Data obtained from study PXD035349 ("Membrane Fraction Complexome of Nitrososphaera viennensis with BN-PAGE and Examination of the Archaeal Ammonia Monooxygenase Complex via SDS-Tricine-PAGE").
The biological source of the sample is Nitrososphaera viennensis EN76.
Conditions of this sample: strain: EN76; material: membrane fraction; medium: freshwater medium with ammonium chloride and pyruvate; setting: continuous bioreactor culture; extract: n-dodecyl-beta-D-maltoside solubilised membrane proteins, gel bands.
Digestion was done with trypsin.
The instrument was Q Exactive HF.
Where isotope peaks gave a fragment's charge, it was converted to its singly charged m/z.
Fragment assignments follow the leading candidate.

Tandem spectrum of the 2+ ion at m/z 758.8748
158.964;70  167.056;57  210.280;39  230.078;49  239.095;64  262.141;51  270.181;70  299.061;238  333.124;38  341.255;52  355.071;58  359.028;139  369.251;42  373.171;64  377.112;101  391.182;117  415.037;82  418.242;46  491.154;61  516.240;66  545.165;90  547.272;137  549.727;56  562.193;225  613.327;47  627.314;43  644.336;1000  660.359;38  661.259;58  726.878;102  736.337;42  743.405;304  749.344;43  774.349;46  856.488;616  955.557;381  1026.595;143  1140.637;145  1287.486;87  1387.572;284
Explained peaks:
262.141 → y2
418.242 → y3
644.336 → y5
743.405 → y6
856.488 → y7
955.557 → y8
1026.595 → y9
1140.637 → y10
230.078 → b2
377.112 → b3
491.154 → b4
562.193 → b5
661.259 → b6
774.349 → b7
627.314 → y5-NH3
545.165 → b5-NH3
726.878 → p-CH4SO++
333.124 → int(M(ox)NA)
Hits:
1. NDM(ox)NAVLVPERDK: 0.99
Precursor error: -0.1 ppm | Share of listed intensity explained: 65% | Cleavages seen: 9 of 12 | Protein: Uncharacterized protein (NVIE_001500, A0A060HFG1) | Neutral mass: 1515.735 Da